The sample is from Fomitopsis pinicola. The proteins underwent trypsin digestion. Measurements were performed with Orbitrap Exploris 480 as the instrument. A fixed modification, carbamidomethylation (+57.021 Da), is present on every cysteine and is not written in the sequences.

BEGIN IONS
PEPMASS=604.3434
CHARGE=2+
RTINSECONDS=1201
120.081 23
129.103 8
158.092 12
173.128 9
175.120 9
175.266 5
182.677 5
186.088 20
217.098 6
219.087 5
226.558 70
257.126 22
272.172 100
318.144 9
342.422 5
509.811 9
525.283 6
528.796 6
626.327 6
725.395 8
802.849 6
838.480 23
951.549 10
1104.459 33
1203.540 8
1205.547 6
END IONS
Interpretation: NAAILVTHSGPK [0.99]
Modified residues: none
Calculated mass: 1206.6721 Da
Matched intensity: 24%
Protein match: Uncharacterized protein (FOMPIDRAFT_112377, S8FV05)
Location: 187-198
Residues the ladder does not order: N1-A2, H8-K12
Assignments:
- 129.103: y1-H2O
- 158.092: a2
- 186.088: b2
- 257.126: b3
- 525.283: y5
- 626.327: y6
- 725.395: y7
- 838.480: y8